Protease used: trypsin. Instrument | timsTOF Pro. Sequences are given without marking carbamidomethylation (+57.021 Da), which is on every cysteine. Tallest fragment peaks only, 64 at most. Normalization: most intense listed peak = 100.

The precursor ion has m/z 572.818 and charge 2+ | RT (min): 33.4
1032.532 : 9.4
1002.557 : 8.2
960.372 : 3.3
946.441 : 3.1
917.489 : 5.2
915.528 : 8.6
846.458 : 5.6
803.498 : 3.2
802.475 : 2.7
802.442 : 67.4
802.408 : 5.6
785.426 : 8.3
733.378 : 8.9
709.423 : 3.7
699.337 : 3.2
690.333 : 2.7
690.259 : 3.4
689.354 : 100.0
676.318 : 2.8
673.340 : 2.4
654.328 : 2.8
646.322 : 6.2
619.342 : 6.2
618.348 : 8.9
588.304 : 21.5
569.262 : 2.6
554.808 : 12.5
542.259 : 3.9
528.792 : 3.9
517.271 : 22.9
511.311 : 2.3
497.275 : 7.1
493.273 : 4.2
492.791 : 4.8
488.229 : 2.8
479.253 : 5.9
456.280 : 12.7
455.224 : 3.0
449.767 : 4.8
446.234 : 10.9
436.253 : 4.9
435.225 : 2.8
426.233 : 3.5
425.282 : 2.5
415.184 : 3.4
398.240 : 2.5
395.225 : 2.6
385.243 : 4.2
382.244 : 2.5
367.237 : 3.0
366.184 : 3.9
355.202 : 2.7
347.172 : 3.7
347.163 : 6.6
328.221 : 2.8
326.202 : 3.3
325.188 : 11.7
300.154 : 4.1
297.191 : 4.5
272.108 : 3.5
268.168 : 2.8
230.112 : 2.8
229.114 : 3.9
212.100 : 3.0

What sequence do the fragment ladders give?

From precursor m/z 572.818 and charge 2+, the neutral mass comes to 1143.621 Da.

Beginning at water plus a proton (19.018), read the y ions from the C-terminus:
y? 347.163: +328.145 = a gap of unknown composition
y? 446.234: +99.071 = V
y? 517.271: +71.037 = A
y? 588.304: +71.033 = A
y? 689.354: +101.050 = T
y? 802.442: +113.088 = L/I
y? 915.528: +113.086 = L/I
y? 1002.557: +87.029 = S
Gap from the last y ion to MH+: 142.07 = a gap consistent with A + A

b series, N-terminal end first, starting from the mass of a proton (1.007):
b? 230.112: +229.105 = a mass that would fit Q + T
b? 456.280: +226.168 = a gap consistent with L/I + L/I

Together the steps give [142.07 Da]SLLTAAV[328.145 Da], with each open stretch written as its mass. I and L are not distinguished.

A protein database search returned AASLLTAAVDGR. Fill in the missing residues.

The gap of 142.07 is AA, calculated 142.074.
The gap of 328.145 is DGR, calculated 328.150.
Calculated mass 1143.625 Da; observed 1143.621 Da.

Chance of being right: 99%
Ion assignments:
mz,ion
689.354,y7
802.442,y8
517.271,y5
588.304,y6
456.280,b5
325.188,b4-H2O
446.234,y4
915.528,y9
785.426,y8-NH3
1002.557,y10
347.163,y3
493.273,y10-NH3++
385.243,int(ASLL)
528.792,y11-NH3++
212.100,b3-H2O
230.112,b3
328.221,int(LLT)